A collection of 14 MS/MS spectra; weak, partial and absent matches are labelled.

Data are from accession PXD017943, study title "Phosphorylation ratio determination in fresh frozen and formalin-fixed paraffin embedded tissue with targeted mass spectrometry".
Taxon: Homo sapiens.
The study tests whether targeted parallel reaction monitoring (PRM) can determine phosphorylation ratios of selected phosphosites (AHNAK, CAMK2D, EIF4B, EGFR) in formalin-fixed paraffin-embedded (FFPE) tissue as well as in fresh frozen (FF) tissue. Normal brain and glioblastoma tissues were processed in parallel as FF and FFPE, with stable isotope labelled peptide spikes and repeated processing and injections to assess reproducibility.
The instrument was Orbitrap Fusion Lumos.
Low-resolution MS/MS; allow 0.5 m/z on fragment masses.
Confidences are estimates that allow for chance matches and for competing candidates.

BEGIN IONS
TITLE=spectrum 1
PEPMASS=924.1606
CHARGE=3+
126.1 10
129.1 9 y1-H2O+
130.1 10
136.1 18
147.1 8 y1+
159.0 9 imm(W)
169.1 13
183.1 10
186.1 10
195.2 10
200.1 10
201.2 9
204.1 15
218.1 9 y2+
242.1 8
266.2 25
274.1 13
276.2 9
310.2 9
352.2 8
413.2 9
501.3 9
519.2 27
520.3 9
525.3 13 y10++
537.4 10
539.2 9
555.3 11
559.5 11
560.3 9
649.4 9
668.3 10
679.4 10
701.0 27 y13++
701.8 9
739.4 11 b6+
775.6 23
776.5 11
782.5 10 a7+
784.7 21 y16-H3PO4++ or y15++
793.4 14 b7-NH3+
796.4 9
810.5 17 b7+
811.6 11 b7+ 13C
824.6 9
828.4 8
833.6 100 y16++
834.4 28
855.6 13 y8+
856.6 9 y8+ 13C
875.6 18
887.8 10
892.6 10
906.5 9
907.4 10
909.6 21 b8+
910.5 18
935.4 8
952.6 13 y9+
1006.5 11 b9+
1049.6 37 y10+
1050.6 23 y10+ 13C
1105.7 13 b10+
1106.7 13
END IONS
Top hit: LLQQQQAVPVPPAPSS(ph)PPPLWAGLAK (85%) / LLQQQQAVPVPPAPS(ph)SPPPLWAGLAK (15%)
The site of the modification is ambiguous.

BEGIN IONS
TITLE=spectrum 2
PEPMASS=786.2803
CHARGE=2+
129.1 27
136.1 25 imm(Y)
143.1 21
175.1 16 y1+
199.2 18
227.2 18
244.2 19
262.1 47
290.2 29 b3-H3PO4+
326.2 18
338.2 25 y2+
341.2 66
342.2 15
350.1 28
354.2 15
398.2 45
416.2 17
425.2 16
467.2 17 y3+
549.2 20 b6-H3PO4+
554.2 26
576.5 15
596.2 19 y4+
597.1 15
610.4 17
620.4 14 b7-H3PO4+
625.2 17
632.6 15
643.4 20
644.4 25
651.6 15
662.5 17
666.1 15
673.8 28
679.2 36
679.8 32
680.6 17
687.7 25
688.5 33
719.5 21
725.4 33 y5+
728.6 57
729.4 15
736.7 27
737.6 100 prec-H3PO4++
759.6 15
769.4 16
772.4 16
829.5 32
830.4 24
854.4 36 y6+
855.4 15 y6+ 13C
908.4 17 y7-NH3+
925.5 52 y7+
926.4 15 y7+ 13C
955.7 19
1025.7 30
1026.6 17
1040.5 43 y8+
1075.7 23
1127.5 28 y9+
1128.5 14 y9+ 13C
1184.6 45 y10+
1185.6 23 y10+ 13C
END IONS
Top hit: GS(ph)YGSDAEEEEYR (95%)

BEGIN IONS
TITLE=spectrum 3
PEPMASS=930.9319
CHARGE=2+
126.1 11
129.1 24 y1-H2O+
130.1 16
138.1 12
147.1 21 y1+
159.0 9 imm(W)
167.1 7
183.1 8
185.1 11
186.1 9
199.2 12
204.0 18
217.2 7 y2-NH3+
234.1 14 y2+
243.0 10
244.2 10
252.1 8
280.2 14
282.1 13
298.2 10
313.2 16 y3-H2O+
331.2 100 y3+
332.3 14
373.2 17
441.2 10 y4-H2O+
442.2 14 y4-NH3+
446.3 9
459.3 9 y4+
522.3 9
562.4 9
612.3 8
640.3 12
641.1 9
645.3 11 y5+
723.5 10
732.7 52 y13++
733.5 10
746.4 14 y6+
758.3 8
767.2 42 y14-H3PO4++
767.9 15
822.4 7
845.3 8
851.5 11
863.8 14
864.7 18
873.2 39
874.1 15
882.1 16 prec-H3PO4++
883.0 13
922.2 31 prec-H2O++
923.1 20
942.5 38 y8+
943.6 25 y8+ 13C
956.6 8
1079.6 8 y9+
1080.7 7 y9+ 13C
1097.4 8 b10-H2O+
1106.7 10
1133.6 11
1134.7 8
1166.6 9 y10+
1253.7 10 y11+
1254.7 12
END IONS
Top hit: ETS(ph)PISSHPVTWQPSK (90%) / ET(ph)SPISSHPVTWQPSK (5%)
The site of the modification is ambiguous.

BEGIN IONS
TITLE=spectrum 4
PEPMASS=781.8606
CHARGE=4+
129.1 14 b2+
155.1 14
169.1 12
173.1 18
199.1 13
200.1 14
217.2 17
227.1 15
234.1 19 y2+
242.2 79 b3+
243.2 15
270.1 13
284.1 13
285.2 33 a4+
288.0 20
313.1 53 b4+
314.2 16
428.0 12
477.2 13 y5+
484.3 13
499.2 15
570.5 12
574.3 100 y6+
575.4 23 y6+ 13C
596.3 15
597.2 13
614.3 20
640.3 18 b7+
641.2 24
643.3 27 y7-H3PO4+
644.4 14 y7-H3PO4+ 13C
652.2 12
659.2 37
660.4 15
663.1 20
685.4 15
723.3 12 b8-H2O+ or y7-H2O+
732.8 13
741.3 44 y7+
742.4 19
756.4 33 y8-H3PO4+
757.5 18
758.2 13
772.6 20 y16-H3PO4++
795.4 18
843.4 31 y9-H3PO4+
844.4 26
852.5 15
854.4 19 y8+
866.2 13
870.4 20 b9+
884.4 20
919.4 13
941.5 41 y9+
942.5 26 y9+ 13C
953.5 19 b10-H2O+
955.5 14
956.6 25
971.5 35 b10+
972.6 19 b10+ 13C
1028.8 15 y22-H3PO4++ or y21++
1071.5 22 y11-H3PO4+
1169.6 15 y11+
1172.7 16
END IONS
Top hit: AGLAPETTETPAGASETAQATDLSLS(ph)PGGESK (99%)

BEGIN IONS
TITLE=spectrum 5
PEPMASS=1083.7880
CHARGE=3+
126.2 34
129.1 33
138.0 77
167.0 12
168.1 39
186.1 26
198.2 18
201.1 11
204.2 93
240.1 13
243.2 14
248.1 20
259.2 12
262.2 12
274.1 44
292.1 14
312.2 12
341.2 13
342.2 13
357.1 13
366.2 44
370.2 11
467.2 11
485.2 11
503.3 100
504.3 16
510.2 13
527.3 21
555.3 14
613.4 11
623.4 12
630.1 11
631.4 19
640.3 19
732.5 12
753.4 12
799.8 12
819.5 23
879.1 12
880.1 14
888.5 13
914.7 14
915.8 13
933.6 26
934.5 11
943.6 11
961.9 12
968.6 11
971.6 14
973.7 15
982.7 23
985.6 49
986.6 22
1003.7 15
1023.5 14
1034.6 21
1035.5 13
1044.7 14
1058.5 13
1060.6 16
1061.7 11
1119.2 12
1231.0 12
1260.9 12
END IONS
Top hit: unidentified

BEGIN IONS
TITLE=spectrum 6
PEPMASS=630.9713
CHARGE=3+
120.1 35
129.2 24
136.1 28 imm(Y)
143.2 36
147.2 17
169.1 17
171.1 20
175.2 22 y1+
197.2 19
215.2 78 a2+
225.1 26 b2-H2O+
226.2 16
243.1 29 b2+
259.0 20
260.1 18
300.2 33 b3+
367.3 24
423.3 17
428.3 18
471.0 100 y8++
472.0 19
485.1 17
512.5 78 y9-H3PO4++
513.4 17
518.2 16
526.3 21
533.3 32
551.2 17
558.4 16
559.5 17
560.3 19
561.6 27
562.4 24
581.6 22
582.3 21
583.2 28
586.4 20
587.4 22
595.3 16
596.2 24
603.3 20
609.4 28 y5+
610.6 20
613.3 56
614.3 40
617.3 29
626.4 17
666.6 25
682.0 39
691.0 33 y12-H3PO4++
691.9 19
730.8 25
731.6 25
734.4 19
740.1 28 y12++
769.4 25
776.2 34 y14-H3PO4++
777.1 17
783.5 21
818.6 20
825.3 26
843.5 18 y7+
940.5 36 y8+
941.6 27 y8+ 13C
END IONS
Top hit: ELGLEEVT(ph)PPHGTLYR (99%)

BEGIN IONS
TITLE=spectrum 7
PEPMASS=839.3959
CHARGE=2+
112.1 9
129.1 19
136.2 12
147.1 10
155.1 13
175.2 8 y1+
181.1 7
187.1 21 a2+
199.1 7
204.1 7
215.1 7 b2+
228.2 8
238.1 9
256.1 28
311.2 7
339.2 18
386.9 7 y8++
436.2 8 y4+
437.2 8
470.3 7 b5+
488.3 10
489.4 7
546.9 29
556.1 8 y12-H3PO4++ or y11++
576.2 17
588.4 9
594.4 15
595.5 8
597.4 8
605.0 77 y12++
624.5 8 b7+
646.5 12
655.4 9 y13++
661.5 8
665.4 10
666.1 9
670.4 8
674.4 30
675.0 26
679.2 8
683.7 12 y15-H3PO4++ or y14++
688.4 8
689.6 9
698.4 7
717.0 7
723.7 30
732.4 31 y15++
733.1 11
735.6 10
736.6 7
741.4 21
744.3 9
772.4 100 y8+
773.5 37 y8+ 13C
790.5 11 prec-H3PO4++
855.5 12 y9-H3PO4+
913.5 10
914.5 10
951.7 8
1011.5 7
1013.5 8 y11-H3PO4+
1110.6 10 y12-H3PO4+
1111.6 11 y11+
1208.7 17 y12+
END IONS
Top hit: TLPGTPGTT(ph)PPAASSSR (75%) / TLPGTPGT(ph)TPPAASSSR (20%)
The site of the modification is ambiguous.

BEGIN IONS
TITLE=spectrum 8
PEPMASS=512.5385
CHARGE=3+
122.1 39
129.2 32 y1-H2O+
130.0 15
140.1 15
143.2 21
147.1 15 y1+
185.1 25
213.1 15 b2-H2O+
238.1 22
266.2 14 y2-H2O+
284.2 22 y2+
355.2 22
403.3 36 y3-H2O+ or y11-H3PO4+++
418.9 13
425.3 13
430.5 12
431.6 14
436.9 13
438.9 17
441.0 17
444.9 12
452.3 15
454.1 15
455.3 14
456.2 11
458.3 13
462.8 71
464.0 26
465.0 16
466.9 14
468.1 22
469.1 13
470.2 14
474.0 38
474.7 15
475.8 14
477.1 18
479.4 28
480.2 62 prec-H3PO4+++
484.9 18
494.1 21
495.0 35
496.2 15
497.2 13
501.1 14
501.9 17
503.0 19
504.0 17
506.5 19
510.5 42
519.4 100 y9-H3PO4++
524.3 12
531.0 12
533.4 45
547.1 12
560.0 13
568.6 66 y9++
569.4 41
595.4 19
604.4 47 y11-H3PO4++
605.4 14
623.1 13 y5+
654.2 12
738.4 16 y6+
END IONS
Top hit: ETAVST(ph)EDDSHHK (70%) / ETAVS(ph)TEDDSHHK (15%) / ETAVSTEDDS(ph)HHK (15%)
The site of the modification is ambiguous.

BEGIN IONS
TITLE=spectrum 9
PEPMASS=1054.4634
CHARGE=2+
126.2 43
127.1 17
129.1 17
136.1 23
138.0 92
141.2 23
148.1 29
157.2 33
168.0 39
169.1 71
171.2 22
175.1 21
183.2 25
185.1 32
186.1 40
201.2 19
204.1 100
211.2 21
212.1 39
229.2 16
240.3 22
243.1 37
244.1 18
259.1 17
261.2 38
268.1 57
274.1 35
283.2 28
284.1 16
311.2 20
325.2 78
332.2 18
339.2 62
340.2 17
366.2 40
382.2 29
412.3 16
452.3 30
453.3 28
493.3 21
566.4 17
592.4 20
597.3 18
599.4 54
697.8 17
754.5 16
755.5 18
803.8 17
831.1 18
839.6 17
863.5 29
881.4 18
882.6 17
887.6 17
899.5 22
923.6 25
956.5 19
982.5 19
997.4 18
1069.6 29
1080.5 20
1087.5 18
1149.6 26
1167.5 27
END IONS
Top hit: not identified

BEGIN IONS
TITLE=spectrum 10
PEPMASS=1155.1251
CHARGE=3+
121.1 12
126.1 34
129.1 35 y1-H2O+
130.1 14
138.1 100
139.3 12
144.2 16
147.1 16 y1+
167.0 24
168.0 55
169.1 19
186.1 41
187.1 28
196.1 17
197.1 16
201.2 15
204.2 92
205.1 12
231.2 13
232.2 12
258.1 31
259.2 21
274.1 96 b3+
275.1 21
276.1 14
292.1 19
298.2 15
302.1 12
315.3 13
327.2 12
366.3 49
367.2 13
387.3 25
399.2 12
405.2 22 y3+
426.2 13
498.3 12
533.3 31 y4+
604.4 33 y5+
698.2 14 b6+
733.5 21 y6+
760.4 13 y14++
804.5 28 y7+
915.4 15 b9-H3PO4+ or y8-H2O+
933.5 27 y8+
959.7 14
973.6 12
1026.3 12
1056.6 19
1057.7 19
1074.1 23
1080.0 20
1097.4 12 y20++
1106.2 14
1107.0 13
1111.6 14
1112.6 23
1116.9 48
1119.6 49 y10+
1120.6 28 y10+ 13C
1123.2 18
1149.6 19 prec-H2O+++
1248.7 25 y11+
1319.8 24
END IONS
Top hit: EGSS(ph)EKEEGEQEEGETEAEAEGEEAEAKEEK (60%) / EGS(ph)SEKEEGEQEEGETEAEAEGEEAEAKEEK (25%) / EGSSEKEEGEQEEGET(ph)EAEAEGEEAEAKEEK (10%)
The site of the modification is ambiguous.

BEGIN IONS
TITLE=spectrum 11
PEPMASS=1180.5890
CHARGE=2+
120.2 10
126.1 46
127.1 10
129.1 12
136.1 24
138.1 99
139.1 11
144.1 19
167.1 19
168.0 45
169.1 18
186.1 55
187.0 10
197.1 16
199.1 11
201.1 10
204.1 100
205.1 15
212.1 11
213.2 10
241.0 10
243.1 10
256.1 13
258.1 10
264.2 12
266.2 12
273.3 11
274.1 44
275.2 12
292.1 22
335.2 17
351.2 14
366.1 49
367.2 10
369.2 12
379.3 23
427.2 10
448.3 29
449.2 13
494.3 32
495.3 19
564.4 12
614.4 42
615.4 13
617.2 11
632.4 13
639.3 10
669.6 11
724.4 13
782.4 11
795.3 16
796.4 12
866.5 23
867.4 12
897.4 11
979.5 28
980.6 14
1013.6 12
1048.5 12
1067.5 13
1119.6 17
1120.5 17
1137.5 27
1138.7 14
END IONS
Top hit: unassigned

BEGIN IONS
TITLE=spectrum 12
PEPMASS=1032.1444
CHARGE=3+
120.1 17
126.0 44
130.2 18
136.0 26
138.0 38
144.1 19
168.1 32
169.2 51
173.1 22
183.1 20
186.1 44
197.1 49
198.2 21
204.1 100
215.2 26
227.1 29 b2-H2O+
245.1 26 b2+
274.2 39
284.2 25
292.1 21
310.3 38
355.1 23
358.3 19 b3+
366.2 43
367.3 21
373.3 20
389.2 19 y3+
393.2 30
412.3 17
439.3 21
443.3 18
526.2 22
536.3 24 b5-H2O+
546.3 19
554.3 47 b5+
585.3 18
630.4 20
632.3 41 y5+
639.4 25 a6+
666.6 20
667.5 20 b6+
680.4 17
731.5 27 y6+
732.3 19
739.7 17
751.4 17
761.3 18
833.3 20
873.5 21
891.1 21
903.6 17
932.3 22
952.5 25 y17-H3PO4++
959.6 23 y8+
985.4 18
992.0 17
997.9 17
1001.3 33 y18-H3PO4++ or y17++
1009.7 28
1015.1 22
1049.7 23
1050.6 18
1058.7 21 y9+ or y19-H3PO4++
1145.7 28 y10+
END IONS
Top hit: EDLPVITIDPAS(ph)PQS(ph)PESVDLVNEELK (90%)

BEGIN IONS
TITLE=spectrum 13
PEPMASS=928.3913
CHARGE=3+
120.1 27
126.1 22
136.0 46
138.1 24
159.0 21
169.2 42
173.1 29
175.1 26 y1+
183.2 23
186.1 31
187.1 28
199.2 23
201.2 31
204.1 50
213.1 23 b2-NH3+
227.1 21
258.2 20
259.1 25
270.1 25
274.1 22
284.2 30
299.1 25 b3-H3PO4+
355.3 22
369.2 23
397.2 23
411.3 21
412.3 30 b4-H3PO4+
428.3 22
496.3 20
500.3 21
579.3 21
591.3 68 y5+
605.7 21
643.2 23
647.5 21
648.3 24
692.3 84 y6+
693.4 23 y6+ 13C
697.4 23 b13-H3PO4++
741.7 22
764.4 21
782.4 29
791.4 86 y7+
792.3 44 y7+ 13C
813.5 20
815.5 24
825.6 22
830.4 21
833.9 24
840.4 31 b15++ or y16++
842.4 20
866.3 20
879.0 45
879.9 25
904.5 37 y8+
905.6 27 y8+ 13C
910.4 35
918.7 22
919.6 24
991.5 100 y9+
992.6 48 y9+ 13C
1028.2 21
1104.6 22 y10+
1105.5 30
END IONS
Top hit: DNS(ph)IS(ph)PESDVDTASTISLVTGETER (70%) / DNSISPES(ph)DVDT(ph)ASTISLVTGETER (5%)
The site of the modification is ambiguous.

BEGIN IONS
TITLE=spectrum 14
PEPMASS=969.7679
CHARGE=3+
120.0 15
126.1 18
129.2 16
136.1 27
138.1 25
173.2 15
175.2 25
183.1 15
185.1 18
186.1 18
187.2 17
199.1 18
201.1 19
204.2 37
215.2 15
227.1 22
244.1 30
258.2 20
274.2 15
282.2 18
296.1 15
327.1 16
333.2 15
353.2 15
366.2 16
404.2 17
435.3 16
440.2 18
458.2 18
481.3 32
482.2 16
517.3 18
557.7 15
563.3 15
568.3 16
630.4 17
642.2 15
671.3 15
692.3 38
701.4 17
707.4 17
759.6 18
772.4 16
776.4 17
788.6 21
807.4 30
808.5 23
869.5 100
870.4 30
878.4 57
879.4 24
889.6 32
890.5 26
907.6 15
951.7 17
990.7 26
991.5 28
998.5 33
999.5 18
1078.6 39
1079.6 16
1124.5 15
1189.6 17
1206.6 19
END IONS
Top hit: no confident match